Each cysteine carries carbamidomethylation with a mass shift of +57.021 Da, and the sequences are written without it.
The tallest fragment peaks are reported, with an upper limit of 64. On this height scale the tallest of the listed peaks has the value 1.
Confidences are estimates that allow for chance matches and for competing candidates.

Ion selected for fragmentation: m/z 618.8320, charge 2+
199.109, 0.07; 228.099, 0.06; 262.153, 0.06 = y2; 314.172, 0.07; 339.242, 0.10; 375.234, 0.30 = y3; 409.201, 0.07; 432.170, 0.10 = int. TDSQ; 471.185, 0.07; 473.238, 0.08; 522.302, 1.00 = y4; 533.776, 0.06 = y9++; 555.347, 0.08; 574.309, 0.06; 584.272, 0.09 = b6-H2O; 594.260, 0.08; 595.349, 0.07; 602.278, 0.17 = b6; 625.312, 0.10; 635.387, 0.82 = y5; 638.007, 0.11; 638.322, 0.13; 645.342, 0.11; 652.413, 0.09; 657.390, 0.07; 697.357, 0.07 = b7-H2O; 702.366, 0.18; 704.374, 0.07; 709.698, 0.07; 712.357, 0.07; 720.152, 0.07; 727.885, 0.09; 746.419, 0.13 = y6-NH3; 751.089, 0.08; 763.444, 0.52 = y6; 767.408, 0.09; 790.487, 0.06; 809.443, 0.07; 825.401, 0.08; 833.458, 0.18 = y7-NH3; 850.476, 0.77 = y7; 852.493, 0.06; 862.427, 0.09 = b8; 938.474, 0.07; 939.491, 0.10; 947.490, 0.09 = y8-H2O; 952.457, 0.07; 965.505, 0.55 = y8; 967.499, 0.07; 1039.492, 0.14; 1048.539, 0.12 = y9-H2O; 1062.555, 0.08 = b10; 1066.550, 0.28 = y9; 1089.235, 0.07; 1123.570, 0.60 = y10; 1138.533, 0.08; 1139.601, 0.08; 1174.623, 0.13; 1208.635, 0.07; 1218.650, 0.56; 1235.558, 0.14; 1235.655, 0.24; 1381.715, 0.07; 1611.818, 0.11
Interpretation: LGTDSQIFISR - 99%
PTMs: none
Chemical formula: C54H89N15O18
Theoretical neutral mass: 1235.6510 Da
Precursor error: -1.3 ppm
Backbone bonds with an ion: 10 of 10
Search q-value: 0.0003
Termini: one end was not made by the enzyme

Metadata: The sample under study is from Mus musculus. The protease used was trypsin. Instrument | timsTOF Pro. The software merged each recognised isotope cluster into one peak at charge 1.